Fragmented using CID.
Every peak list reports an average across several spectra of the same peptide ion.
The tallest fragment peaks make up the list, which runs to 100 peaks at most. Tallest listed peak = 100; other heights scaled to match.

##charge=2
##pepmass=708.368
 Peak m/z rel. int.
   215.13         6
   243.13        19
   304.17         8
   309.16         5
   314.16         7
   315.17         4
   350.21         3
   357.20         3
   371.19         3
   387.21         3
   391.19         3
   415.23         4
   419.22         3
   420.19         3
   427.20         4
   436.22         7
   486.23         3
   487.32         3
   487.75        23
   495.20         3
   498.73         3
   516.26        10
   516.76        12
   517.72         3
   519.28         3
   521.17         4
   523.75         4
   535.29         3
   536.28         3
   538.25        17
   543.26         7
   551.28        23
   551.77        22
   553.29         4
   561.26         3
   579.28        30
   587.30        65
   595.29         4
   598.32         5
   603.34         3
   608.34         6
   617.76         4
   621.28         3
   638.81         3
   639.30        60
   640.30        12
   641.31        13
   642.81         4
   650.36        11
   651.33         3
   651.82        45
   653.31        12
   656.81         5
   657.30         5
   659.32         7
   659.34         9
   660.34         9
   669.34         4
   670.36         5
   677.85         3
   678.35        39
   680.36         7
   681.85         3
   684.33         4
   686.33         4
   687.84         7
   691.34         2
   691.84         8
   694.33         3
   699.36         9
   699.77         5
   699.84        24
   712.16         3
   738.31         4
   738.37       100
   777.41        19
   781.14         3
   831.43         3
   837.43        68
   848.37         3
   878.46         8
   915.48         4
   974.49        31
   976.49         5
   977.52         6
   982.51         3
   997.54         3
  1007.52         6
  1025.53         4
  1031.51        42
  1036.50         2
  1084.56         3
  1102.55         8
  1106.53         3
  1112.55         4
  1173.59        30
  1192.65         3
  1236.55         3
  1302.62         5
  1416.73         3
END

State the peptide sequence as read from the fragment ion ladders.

Precursor m/z 708.368, charge 2+, neutral mass 1414.721 Da.

From a start of water plus a proton (19.018), the y ions read from the C-terminal end:
y(n) 391.19: +372.17 = perhaps W + W
y(n) 538.25: +147.06 = F
y(n) 639.30: +101.05 = T
y(n) 738.37: +99.07 = V
y(n) 837.43: +99.06 = V
y(n) 974.49: +137.06 = H
y(n) 1031.51: +57.02 = G
y(n) 1102.55: +71.04 = A
y(n) 1173.59: +71.04 = A
y(n) 1302.62: +129.03 = E
Spacing between the final y ion and MH+: 113.11 = L/I

Beginning at a proton (1.007), read the b ions from the N-terminus:
b2 243.13: +242.12 = perhaps E + L/I, or K + N (order unknown)
b3 314.16: +71.03 = A
b(n) 579.28: +265.12 = perhaps H + Q (order unknown)
b(n) 678.35: +99.07 = V
b(n) 777.41: +99.06 = V
b(n) 878.46: +101.05 = T
b(n) 1025.53: +147.07 = F
b(n) 1112.55: +87.02 = S
From the last b ion up to MH+ less water: 285.17 = residues left unassigned

Sequence with mass gaps: LEAAGHVVTFS[285.17 Da]. Mass does not tell L from I, so L stands for either.

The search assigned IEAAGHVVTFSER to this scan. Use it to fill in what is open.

285.17 = ER (calculated 285.144)
Total: 1414.720 Da calculated, 1414.721 Da from the precursor.

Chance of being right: 99%
Assigned peaks: [(391.19, "y3"), (538.25, "y4"), (639.30, "y5"), (738.37, "y6"), (837.43, "y7"), (419.22, "y7++"), (974.49, "y8"), (487.75, "y8++"), (1031.51, "y9"), (516.26, "y9++"), (1102.55, "y10"), (551.77, "y10++"), (1173.59, "y11"), (587.30, "y11++"), (1302.62, "y12"), (651.82, "y12++"), (243.13, "b2"), (314.16, "b3"), (579.28, "b6"), (678.35, "b7"), (777.41, "b8"), (878.46, "b9"), (1025.53, "b10"), (1112.55, "b11"), (621.28, "y5-H2O"), (1084.56, "y10-H2O"), (543.26, "y10-NH3++"), (642.81, "y12-H2O++"), (660.34, "b7-H2O"), (1007.52, "b10-H2O"), (215.13, "a2"), (551.28, "a6"), (650.36, "a7"), (997.54, "a10"), (699.36, "parent-H2O++"), (699.84, "parent-NH3++"), (516.76, "y9++ M+1"), (640.30, "y5 M+1")]